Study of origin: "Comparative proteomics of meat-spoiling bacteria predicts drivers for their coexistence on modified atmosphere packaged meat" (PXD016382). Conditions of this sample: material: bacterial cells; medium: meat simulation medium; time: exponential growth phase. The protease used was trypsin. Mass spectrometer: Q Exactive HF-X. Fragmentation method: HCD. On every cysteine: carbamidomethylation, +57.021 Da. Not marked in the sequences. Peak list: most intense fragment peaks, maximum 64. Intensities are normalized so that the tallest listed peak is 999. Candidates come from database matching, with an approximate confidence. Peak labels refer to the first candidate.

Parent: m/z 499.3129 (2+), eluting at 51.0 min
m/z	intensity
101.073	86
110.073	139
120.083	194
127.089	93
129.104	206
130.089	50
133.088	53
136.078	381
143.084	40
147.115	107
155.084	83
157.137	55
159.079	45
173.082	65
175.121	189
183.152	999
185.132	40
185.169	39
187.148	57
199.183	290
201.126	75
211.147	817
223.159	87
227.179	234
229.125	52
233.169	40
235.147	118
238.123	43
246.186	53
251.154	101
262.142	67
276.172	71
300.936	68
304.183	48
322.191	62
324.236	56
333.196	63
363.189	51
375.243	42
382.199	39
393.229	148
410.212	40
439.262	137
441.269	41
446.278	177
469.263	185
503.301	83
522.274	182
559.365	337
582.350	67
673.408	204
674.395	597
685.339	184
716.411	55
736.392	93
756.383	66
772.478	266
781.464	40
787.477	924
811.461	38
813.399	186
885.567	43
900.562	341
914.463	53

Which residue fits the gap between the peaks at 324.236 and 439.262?
Measured gap 115.026 versus residue mass 115.027: a match to aspartate (D).

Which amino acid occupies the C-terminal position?
Arginine, R.

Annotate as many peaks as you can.
157.14 is internal-IA-CO | 175.12 is y1 | 183.15 is a2 | 185.13 is internal-IA | 199.18 is internal-LI-CO | 201.13 is internal-VT | 211.15 is b2 | 227.18 is internal-LI | 276.17 is y2 | 324.24 is b3 | 375.24 is y3 | 439.26 is b4 | 446.28 is y4 | 559.37 is y5 | 674.40 is y6 | 787.48 is y7 | 900.56 is y8

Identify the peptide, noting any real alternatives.
PLIDIAVTR (confidence 0.99)

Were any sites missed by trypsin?
No missed sites.